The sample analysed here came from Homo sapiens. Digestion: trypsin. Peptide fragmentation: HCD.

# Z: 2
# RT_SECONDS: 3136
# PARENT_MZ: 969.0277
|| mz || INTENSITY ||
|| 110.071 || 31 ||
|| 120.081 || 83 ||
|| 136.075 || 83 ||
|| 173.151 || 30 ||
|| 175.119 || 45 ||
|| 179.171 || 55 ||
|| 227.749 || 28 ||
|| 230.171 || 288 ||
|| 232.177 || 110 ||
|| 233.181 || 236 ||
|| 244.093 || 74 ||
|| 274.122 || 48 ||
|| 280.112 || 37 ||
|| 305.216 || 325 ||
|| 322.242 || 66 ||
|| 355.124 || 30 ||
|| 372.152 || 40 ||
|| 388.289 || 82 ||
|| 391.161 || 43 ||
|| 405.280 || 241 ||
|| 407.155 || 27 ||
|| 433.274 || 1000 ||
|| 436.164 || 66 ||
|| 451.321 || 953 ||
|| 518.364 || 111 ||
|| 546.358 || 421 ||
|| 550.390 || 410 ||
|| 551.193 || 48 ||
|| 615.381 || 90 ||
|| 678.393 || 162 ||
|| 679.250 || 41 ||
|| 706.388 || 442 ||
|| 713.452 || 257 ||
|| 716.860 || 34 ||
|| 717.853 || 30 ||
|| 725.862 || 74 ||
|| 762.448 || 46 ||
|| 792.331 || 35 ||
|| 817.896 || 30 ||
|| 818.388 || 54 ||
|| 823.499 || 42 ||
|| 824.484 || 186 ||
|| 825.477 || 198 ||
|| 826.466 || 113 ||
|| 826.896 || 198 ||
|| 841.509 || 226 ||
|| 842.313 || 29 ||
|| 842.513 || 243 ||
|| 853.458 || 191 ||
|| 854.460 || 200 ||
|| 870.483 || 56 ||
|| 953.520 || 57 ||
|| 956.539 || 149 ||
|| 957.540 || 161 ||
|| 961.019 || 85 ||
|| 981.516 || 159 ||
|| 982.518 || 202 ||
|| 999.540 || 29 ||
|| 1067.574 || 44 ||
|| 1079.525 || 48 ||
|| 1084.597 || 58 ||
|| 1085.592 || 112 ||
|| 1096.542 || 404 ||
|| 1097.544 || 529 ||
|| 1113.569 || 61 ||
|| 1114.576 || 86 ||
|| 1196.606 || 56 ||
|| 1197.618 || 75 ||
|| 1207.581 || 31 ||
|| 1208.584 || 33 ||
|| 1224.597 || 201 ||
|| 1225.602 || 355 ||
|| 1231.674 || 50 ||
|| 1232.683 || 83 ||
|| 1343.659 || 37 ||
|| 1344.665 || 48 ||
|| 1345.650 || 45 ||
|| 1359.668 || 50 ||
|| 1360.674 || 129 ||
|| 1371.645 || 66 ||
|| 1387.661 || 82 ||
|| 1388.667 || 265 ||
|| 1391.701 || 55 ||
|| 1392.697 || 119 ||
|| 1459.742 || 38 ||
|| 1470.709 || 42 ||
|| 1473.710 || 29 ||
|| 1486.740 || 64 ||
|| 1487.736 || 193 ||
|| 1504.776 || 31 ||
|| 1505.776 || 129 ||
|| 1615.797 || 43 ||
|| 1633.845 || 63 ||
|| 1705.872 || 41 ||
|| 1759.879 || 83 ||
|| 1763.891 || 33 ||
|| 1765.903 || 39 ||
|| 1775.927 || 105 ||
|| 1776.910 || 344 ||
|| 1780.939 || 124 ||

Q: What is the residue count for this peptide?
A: Number of residues: 10.

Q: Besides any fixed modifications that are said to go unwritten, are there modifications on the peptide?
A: Yes, it is modified: a TMTpro tag on the N-terminus, carbamidomethylation on C3 and a TMTpro tag on K10.

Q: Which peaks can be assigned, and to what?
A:
- 120.08: imm F
- 136.08: imm Y
- 244.09: int. QD
- 274.12: int. LC[+57.0215]
- 305.22: intact tag
- 372.15: int. QDQ
- 391.16: int. FQD
- 405.28: a1
- 407.16: int. DQY
- 433.27: b1
- 436.16: int. C[+57.0215]FQ
- 451.32: y1
- 518.36: a2
- 546.36: b2
- 550.39: y2
- 551.19: int. C[+57.0215]FQD
- 678.39: a3
- 706.39: b3
- 713.45: y3
- 823.50: y4-H2O
- 824.48: y4-NH3
- 841.51: y4
- 842.51: y4 M+1
- 853.46: b4
- 854.46: b4 M+1
- 953.52: a5
- 956.54: y5
- 957.54: y5 M+1
- 981.52: b5
- 1067.57: y6-NH3
- 1079.53: b6-NH3
- 1084.60: y6
- 1096.54: b6
- 1097.54: b6 M+1
- 1196.61: a7
- 1197.62: a7 M+1
- 1207.58: b7-NH3
- 1208.58: b7-NH3 M+1
- 1224.60: b7
- 1231.67: y7
- 1359.67: a8
- 1387.66: b8
- 1391.70: y8
- 1486.74: b9
- 1504.78: y9

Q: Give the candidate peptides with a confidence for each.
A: [+304.2071]-QLC[+57.0215]FQDQYVK[+304.2071] [0.99]

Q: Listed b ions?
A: b1, b2, b3, b4, b5, b6, b7, b8 and b9.

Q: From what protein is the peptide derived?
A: Gem-associated protein 5 (GEMIN5, Q8TEQ6), residues 971 to 980.